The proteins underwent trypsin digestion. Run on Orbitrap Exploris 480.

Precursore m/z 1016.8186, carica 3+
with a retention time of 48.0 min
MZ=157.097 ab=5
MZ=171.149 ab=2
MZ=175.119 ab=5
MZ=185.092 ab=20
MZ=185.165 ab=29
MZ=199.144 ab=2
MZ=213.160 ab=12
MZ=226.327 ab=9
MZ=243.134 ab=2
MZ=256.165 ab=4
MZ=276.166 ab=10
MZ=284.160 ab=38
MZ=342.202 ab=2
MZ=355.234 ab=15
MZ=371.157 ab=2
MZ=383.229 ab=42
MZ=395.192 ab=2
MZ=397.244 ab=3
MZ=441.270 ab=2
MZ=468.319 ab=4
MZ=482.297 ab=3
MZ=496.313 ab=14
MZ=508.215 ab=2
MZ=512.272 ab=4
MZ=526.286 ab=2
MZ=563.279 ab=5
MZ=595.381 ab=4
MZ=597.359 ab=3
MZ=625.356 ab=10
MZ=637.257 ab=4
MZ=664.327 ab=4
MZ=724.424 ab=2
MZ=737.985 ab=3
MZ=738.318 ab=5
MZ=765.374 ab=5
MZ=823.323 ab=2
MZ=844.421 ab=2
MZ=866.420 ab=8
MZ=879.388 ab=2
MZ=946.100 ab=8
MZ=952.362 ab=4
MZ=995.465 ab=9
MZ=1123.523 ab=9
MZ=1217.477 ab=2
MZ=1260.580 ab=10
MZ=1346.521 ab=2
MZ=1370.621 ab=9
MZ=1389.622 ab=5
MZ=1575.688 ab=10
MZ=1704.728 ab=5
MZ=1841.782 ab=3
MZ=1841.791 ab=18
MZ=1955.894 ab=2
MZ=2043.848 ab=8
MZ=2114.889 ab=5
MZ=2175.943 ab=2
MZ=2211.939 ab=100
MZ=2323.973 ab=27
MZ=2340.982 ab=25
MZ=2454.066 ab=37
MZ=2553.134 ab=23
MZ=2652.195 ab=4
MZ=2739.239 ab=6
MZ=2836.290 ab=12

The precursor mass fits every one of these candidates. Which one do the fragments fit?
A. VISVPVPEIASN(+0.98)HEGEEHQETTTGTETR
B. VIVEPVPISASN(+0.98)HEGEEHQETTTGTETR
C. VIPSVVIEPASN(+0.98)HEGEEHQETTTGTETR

It's C: VIPSVVIEPASN(+0.98)HEGEEHQETTTGTETR. Matching the b and y ions to the spectrum gives 21 for A, 18 for B and 26 for C.

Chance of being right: 95%
Peak labels:
157.097,internal PS-CO
171.149,internal VV-CO
175.119,y1
185.092,internal PS
185.165,a2
199.144,internal VV
213.160,b2
243.134,internal IE
276.166,y2
284.160,internal PSV
342.202,internal VIE
371.157,internal PASN(+0.98)
383.229,internal PSVV
397.244,b4
441.270,internal VVIE
468.319,a5
496.313,b5
508.215,internal PASN(+0.98)H
563.279,y5
595.381,b6
625.356,internal PSVVIE
637.257,internal PASN(+0.98)HE
664.327,y6
765.374,y7
866.420,y8
946.100,y26^3+
995.465,y9
1123.523,y10
1260.580,y11
1389.622,y12
1575.688,y14
1704.728,y15
1841.791,y16
2043.848,y18
2114.889,y19
2211.939,y20
2323.973,y21-NH3
2340.982,y21
2454.066,y22
2553.134,y23
2652.195,y24
2739.239,y25
2836.290,y26